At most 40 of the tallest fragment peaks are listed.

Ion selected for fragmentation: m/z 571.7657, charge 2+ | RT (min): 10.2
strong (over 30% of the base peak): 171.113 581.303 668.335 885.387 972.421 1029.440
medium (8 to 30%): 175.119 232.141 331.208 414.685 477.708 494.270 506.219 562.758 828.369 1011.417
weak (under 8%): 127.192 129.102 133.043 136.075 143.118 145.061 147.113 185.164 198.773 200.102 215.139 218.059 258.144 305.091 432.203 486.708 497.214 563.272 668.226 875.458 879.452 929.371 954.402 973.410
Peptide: LGSGC[+57.0215]SSYVGR
Estimated confidence: 0.99
Error: -1.5 ppm
Bonds covered: 10 of 10
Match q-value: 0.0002
Observed mass: 1141.517 Da
What each peak is:
y10: 1029.440
y6: 668.335
y9: 972.421
y8: 885.387
y5: 581.303
b2: 171.113
y7: 828.369
y2: 232.141
y4: 494.270
y1: 175.119
precursor-H2O^2: 562.758
y10-H2O^2: 506.219
y3: 331.208
y9-H2O^2: 477.708
y7^2: 414.685
immonium C(cam): 133.043
GS internal: 145.061
SGC[+57.0215] internal: 305.091
a2: 143.118
y9-H2O: 954.402
immonium Y: 136.075
b3: 258.144
GC[+57.0215] internal: 218.059
y9^2: 486.708

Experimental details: The protease here was trypsin. MS/MS fragmentation: HCD.